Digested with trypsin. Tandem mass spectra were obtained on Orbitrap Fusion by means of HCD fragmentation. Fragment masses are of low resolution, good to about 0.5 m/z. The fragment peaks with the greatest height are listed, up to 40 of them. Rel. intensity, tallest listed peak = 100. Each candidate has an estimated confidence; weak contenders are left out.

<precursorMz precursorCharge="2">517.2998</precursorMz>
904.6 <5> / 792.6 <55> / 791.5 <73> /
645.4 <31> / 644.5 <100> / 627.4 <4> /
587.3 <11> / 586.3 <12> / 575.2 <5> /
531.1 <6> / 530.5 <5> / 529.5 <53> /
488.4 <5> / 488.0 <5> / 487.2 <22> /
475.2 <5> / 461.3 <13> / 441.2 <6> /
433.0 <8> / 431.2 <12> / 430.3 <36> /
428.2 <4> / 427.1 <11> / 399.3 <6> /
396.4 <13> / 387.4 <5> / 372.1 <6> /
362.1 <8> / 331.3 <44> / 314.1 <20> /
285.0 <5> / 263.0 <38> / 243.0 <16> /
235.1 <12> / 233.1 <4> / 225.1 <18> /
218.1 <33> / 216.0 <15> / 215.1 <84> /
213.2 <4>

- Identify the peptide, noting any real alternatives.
  ELFDVVIAK 99%

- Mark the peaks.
  218.1 (y2), 331.3 (y3), 430.3 (y4), 529.5 (y5), 644.5 (y6), 791.5 (y7), 396.4 (y7^2+), 904.6 (y8), 243.0 (b2), 627.4 (y6-NH3), 387.4 (y7-H2O^2+), 225.1 (b2-H2O), 372.1 (b3-H2O), 487.2 (b4-H2O), 586.3 (b5-H2O), 215.1 (a2), 362.1 (a3), 431.2 (y4 M+1), 530.5 (y5 M+1), 645.4 (y6 M+1)

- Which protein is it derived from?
  HAD-superfamily hydrolase, subfamily IG, 5'-nucleotidase (At2g23890, A0A178VR03), residues 355 to 363; the same sequence is also encoded elsewhere (other genes: 2).

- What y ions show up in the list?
  y2, y3, y4, y5, y6, y7 and y8.

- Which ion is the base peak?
  The ion y6 accounts for m/z 644.5: the last 6 residues (DVVIAK), charge 1+.

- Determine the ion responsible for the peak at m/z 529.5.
  m/z 529.5, ion y5, the last 5 residues (VVIAK), charge 1+.